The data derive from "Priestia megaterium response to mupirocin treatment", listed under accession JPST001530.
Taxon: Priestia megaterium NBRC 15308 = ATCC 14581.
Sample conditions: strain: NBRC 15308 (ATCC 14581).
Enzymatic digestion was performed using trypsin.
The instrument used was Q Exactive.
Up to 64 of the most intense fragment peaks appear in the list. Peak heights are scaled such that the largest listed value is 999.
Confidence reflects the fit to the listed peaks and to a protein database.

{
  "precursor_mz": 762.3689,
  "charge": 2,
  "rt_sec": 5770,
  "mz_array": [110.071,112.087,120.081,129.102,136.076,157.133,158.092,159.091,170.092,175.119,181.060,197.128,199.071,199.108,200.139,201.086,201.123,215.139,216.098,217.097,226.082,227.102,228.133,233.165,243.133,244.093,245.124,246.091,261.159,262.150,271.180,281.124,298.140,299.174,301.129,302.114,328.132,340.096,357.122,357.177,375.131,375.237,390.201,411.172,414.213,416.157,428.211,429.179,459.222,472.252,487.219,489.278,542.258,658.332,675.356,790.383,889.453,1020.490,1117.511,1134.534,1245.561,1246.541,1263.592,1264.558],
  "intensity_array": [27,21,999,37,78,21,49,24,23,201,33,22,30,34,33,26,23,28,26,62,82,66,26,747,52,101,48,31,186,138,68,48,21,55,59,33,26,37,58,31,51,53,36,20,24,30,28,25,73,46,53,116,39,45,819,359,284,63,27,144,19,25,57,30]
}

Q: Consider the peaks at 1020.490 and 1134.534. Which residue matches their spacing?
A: The distance between the peaks is 114.044, which fits the residue mass of asparagine (N), 114.043.

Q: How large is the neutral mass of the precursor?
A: With 1.00728 as the proton mass, (m/z − 1.00728) × 2 = 1522.723 Da.

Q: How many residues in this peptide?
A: It contains 12 residues.

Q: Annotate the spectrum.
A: 175.119 -> y1 +R, 262.150 -> y2 +S, 375.237 -> y3 +I, 489.278 -> y4 +N, 675.356 -> y5 +W, 790.383 -> y6 +D, 889.453 -> y7 +V, 1020.490 -> y8 +M, 1134.534 -> y9 +N, 261.159 -> b2 +FL, 390.201 -> b3 +E, 158.092 -> y1-NH3, 245.124 -> y2-NH3, 472.252 -> y4-NH3, 658.332 -> y5-NH3, 1117.511 -> y9-NH3, 1246.541 -> y10-NH3, 487.219 -> b4-NH3, 1245.561 -> b10-NH3, 233.165 -> a2, 200.139 -> int. NI-CO, 201.123 -> int. IS, 215.139 -> int. LE-CO, 216.098 -> int. EN-CO, 226.082 -> int. EN-H2O, 228.133 -> int. NI, 243.133 -> int. LE, 244.093 -> int. EN, 246.091 -> int. NM, 301.129 -> int. WN, 302.114 -> int. DW, 357.122 -> int. ENM-H2O, 357.177 -> int. LEN, 375.131 -> int. ENM, 414.213 -> int. WNI, 416.157 -> int. DWN, 112.087 -> immonium R-NH3, 120.081 -> immonium F, 159.091 -> immonium W

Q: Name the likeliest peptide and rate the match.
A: FLENMVDWNISR
Match probability: 0.99

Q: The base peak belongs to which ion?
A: The annotation at m/z 120.081 is immonium F, which stands for the immonium ion of phenylalanine.

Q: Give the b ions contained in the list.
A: b2 and b3.

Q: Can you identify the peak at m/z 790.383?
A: m/z: 790.383 | Ion: y6 | Description: the last 6 residues (DWNISR), charge 1+

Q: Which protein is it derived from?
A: Isoleucine--tRNA ligase (ileS, A0A0B6AVD3), residues 435 to 446.